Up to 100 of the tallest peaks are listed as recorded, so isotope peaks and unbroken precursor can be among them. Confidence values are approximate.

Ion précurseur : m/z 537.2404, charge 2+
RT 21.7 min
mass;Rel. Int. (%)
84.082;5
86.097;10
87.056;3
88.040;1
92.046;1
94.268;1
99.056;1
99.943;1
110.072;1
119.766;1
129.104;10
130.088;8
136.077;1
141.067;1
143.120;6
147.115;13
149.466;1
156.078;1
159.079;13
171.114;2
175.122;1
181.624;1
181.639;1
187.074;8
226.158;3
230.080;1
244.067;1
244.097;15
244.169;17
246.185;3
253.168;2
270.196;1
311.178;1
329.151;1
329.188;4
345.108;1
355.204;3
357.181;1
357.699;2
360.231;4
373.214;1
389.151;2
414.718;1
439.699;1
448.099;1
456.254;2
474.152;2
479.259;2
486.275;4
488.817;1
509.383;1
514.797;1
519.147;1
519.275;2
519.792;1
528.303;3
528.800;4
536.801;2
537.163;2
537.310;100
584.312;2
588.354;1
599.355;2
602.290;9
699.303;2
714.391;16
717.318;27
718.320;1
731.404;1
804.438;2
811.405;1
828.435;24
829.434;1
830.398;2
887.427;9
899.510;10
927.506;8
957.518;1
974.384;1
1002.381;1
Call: DAGIDGGDEPK 99%
Mods: none
Molecular formula: C43H68N12O20
Backbone bonds with an ion: 7 of 10
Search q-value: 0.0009
Cleavage: one end was not made by the enzyme
Ion assignments: imm. K-NH3 (84.082) | imm. L/I (86.097) | a1 (88.040) | y1-H2O (129.104) | y1-NH3 (130.088) | int. GI-CO (143.120) | y1 (147.115) | a2 (159.079) | int. GI (171.114) | b2 (187.074) | y2-H2O (226.158) | int. DGG (230.080) | b3 (244.097) | y2 (244.169) | a4 (329.188) | int. DGGD (345.108) | y3-H2O (355.204) | b4 (357.181) | y3 (373.214) | y6 (602.290) | y7-H2O (699.303) | y7 (717.318) | y7 isotope (718.320) | y8 (830.398) | y9 (887.427)

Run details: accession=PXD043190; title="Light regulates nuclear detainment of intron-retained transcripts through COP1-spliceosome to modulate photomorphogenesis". Biological source: Arabidopsis thaliana. The sample: genotype: DCS1 overexpression (YFP tag); treatment: immunoprecipitation bait DCS1 (YFP tag). Proteolysis: trypsin. The spectra come from Orbitrap Fusion, and fragmentation was by HCD.